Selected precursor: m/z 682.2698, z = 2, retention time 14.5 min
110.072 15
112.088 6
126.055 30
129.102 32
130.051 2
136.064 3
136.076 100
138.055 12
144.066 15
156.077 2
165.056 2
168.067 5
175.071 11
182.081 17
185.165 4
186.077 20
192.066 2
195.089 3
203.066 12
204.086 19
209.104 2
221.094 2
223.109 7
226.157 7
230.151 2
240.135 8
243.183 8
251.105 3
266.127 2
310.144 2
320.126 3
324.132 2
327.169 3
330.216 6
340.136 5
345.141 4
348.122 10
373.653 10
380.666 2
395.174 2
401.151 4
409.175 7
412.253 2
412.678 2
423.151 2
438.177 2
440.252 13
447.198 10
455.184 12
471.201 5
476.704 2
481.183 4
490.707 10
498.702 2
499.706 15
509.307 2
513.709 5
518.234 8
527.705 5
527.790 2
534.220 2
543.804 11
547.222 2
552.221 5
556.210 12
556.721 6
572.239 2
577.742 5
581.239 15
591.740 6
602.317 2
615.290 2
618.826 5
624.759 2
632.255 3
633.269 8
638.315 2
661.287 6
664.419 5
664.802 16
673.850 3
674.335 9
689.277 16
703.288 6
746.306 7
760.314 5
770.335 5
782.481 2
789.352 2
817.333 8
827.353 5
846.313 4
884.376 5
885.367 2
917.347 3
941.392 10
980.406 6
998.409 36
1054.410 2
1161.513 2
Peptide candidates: {"DSYGGGGHDAHGAY": "very high"}
Modifications: none
Chemical formula: C57H74N18O22
Theoretical neutral mass: 1362.5225 Da
Share of listed intensity explained: 47%
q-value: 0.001
From protein: Uncharacterized protein LOC103518989 (LOC103518989, A0A1S3DI88)
Location: 130-143
Taxon: Diaphorina citri
Precursor neutral mass: 1362.525 Da
Stretches of unproven order: none
Identified fragments: immonium H = 110.07; immonium Y = 136.08; a2 = 175.07; y1 = 182.08; int(GH) = 195.09; b2 = 203.07; int(AH) = 209.10; int(YG) = 221.09; int(SY-CO) = 223.11; int(SY) = 251.11; int(AHG) = 266.13; y3 = 310.14; int(HDA) = 324.13; b3-H2O = 348.12; b4 = 423.15; y4 = 447.20; y10(2+) = 471.20; y11-H2O(2+) = 490.71; y11(2+) = 499.71; y5 = 518.23; b11(2+) = 527.71; b12(2+) = 556.21; y12-H2O(2+) = 572.24; y12(2+) = 581.24; b13(2+) = 591.74; y13(2+) = 624.76; y6 = 633.27; y7 = 770.34; y8 = 827.35; b9 = 846.31; y9 = 884.38; b10 = 917.35; y10 = 941.39; y11-H2O = 980.41; y11 = 998.41; b11 = 1054.41

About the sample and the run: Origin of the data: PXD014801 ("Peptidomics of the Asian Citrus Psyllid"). The biological source of the sample is Diaphorina citri. Protease treatment was omitted before the peptides were measured. Acquired on Orbitrap Fusion Lumos.